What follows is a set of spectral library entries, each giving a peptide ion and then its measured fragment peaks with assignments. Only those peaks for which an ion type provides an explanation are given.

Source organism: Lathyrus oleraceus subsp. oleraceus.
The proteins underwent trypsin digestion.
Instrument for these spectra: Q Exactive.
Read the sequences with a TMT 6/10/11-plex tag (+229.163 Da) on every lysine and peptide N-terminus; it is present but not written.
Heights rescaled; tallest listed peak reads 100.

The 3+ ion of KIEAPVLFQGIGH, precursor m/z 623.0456
110.072 31 imm H / 120.081 26 imm F / 156.077 39 y1 / 169.133 4 int PV-CO / 195.088 11 y2-H2O / 197.129 5 int PV / 213.098 31 y2 / 230.170 20 intact tag
276.134 4 int FQ / 310.212 3 int PVL / 383.204 3 y4 / 587.428 14 b1 / 672.519 10 a2 / 700.511 7 b2 / 801.561 13 a3 / 829.553 43 b3
900.591 43 b4 / 997.646 45 b5 / 1068.720 41 a6 / 1096.716 100 b6 / 1209.795 67 b7 / 1356.872 10 b8
Conf.: high, 99%

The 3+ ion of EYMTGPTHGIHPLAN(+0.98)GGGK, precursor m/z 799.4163
110.072 83 imm H / 183.149 17 int PL-CO / 211.144 12 int PL / 230.170 71 intact tag / 235.119 18 int HP / 308.172 10 int HGI / 331.218 11 a1 / 359.212 28 b1
490.319 11 y3 / 522.277 26 b2 / 547.340 100 y4 / 653.316 24 b3 / 662.367 42 y5 / 733.404 32 y6 / 754.362 26 b4 / 811.385 48 b5
846.488 11 y7 / 943.541 53 y8 / 981.491 13 a7 / 991.476 17 b7-H2O / 1009.488 51 b7 / 1118.547 33 a8 / 1128.538 18 b8-H2O / 1146.542 48 b8
1175.568 10 a9 / 1185.559 11 b9-H2O / 1203.563 97 b9 / 1288.661 25 a10 / 1316.650 10 b10 / 1453.711 11 b11
Conf.: high, 99%